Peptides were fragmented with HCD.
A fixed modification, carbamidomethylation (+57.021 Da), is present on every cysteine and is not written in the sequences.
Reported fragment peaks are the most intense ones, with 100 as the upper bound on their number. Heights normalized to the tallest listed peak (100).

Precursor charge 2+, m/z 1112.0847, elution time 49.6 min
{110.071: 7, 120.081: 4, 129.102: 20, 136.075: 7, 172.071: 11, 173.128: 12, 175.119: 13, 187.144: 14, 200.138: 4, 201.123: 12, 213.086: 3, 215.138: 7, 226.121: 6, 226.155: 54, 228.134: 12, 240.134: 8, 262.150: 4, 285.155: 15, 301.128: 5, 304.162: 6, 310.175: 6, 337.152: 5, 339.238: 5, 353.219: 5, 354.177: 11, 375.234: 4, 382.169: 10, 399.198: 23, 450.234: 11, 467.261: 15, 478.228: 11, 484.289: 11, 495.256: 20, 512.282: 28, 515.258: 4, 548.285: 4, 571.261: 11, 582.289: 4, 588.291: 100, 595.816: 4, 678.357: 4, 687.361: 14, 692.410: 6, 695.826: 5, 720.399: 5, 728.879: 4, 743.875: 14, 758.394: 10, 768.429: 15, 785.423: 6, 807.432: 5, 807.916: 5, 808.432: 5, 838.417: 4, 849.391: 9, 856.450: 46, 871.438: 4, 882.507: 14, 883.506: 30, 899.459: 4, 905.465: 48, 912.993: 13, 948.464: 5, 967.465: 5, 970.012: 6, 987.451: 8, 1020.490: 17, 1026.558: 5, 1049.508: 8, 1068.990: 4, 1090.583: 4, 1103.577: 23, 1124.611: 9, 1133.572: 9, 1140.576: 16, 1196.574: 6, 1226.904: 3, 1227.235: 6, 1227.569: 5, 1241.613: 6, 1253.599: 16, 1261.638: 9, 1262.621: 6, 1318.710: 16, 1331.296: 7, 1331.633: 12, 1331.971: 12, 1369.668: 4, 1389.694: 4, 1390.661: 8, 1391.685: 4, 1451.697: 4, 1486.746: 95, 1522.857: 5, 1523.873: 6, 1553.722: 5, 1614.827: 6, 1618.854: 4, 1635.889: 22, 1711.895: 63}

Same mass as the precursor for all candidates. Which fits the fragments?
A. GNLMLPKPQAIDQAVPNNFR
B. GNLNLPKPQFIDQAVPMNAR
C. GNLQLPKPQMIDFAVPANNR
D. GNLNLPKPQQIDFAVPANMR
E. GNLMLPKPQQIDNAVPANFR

Option D. The number of matched b and y ions is 5 for A, 20 for B, 5 for C, 24 for D and 5 for E.

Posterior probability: 99%
Assignments:
m/z 175.119: y1
m/z 588.291: y5
m/z 687.361: y6
m/z 758.394: y7
m/z 905.465: y8
m/z 1020.490: y9
m/z 1133.572: y10
m/z 1261.638: y11
m/z 1389.694: y12
m/z 1486.746: y13
m/z 743.875: y13^2+
m/z 1614.827: y14
m/z 807.916: y14^2+
m/z 1711.895: y15
m/z 856.450: y15^2+
m/z 912.993: y16^2+
m/z 970.012: y17^2+
m/z 1026.558: y18^2+
m/z 172.071: b2
m/z 285.155: b3
m/z 399.198: b4
m/z 512.282: b5
m/z 1318.710: b12
m/z 1635.889: b15
m/z 571.261: y5-NH3
m/z 382.169: b4-NH3
m/z 495.256: b5-NH3
m/z 720.399: b7-NH3
m/z 1618.854: b15-NH3
m/z 484.289: a5
m/z 1103.577: prec-NH3^2+
m/z 200.138: NL-CO internal
m/z 226.155: PK internal
m/z 228.134: NL internal
m/z 339.238: LPK internal
m/z 354.177: PQQ internal
m/z 467.261: PQQI internal
m/z 582.289: PQQID internal
m/z 692.410: PKPQQI internal
m/z 120.081: Imm-F